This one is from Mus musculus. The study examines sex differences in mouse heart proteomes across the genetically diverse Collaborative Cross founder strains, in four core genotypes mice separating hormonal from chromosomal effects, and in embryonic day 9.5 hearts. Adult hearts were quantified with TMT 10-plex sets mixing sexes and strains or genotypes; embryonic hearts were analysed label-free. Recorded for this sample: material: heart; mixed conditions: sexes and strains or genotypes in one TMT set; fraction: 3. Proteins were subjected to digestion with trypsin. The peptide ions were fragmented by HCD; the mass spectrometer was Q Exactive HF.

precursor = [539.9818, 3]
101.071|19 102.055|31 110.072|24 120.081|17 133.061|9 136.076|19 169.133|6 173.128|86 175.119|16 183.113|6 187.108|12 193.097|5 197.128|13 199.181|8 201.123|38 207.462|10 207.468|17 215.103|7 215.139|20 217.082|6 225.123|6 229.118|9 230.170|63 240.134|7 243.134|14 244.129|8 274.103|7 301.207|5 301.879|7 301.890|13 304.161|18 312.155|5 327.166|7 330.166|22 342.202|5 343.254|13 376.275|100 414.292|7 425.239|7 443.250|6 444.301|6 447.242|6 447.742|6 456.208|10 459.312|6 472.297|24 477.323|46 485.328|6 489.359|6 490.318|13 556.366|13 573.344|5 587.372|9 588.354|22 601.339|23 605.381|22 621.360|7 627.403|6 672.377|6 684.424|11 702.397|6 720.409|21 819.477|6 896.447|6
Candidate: TVELLSGVVDQTK[+229.1629]
ID confidence: 99%
Molecular formula: C68[13C]4H125N16[15N]O24 | Theoretical neutral mass: 1616.9188 Da | Error: +2.9 ppm | Bond coverage: 8 of 12 | Measured neutral mass: 1616.924 Da | Stretches of unproven order: T1-V2, L5-V8
Fragment assignments: 101.07 is Imm-Q; 102.06 is Imm-E; 173.13 is a2; 183.11 is b2-H2O; 187.11 is int. VD-CO; 201.12 is b2; 215.10 is int. VD; 215.14 is int. EL-CO; 225.12 is int. EL-H2O; 229.12 is int. VE; 230.17 is intact tag; 243.13 is int. EL; 244.13 is int. SGV; 312.16 is b3-H2O; 330.17 is b3; 342.20 is int. VEL; 376.28 is y1; 425.24 is b4-H2O; 443.25 is b4; 459.31 is y2-H2O; 477.32 is y2; 587.37 is y3-H2O; 605.38 is y3; 702.40 is y4-H2O; 720.41 is y4; 819.48 is y5